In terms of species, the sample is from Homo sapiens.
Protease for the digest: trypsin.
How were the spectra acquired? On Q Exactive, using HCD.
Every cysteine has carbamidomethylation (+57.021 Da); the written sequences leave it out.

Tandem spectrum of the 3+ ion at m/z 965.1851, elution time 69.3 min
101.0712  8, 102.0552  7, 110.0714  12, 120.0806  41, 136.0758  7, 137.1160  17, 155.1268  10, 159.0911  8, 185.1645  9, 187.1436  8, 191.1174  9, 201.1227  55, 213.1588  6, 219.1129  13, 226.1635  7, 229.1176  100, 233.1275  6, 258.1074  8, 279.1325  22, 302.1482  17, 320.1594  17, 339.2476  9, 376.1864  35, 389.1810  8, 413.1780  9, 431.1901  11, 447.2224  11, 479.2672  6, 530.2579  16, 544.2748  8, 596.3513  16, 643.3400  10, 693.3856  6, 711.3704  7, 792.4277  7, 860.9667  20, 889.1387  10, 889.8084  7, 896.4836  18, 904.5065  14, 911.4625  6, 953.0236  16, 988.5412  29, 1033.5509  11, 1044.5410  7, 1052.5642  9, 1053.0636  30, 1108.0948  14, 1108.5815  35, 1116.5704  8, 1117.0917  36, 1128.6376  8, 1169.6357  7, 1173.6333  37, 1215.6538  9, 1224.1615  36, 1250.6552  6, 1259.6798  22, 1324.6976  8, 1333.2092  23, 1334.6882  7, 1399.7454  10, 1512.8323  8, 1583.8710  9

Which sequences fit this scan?
VEFATLQEALAHALTEK(+8)EGK(+8)DQELAK(+8)
Posterior probability: 99%

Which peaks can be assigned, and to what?
155.13,y1+
226.16,y2+
339.25,y3+
596.35,y5+
711.37,y6+
904.51,y8+
1033.55,y9+
1399.75,y12+
1512.83,y13+
1583.87,y14+
792.43,y14++
860.97,y15++
896.48,y16++
953.02,y17++
988.54,y18++
1053.06,y19++
1117.09,y20++
1224.16,y22++
1259.68,y23++
1333.21,y24++
889.14,y24+++
229.12,b2+
376.19,b3+
447.22,b4+
1334.69,b24++
137.12,y1-H2O+
1044.54,y19-NH3++
1108.09,y20-H2O++
1108.58,y20-NH3++
1215.65,y22-NH3++
1324.70,y24-NH3++
530.26,b5-H2O+
643.34,b6-H2O+
201.12,a2+
191.12,int. FA-CO
219.11,int. FA
258.11,int. QE
302.15,int. FAT-H2O
320.16,int. FAT
101.07,Q immonium
102.06,E immonium
110.07,H immonium
120.08,F immonium